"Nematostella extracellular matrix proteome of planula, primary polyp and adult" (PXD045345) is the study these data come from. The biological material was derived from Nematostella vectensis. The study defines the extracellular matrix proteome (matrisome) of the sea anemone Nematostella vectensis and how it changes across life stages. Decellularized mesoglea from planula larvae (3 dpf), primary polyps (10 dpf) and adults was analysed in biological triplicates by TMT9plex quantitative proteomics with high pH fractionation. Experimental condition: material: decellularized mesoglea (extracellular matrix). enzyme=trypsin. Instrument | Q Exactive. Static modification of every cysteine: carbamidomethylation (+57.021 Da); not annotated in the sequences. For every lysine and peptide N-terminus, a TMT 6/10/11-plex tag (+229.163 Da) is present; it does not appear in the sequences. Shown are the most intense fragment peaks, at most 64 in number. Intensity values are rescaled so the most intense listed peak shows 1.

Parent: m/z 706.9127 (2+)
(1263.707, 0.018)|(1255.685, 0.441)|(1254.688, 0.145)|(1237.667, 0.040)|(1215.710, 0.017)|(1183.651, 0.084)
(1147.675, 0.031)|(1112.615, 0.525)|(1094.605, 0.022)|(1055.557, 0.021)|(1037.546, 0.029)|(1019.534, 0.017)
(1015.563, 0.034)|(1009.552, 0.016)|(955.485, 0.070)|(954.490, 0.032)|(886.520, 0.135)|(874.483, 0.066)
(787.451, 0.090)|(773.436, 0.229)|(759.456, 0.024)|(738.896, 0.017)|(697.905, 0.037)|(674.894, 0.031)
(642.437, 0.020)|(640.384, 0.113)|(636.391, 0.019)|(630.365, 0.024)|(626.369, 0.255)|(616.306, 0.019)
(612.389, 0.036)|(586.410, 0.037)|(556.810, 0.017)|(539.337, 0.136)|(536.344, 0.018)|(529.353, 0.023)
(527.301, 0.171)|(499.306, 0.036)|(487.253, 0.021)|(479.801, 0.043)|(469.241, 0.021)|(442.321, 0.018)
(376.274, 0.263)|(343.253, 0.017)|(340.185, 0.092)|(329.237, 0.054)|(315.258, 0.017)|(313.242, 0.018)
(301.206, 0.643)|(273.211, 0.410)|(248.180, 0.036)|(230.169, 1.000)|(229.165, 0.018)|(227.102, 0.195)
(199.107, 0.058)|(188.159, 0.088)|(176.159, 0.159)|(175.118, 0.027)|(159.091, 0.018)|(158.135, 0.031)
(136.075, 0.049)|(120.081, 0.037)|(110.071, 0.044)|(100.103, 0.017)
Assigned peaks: [(376.27, "y1+ +K"), (539.34, "y2+ +Y"), (626.37, "y3+ +S"), (773.44, "y4+ +F"), (886.52, "y5+ +I"), (1015.56, "y6+ +E"), (1112.62, "y7+ +P"), (556.81, "y7++"), (301.21, "b1+ +A"), (527.30, "b3+ +PE"), (640.38, "b4+ +I"), (787.45, "b5+ +F"), (874.48, "b6+ +S"), (1037.55, "b7+ +Y"), (1094.61, "y7-H2O+"), (1019.53, "b7-H2O+"), (273.21, "a1+"), (499.31, "a3+"), (612.39, "a4+"), (759.46, "a5+"), (1009.55, "a7+"), (697.91, "prec-H2O++"), (199.11, "int(PE-CO)"), (227.10, "int(PE)"), (340.19, "int(PEI)"), (487.25, "int(PEIF)"), (120.08, "immonium F"), (136.08, "immonium Y"), (230.17, "tag ion")]
Ranked matches:
1. APEIFSYK (prob. 99%)
Precursor error: -0.6 ppm
Cleavages seen: 7 of 7
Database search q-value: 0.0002
Observed mass: 1411.811 Da
Residues the ladder does not order: none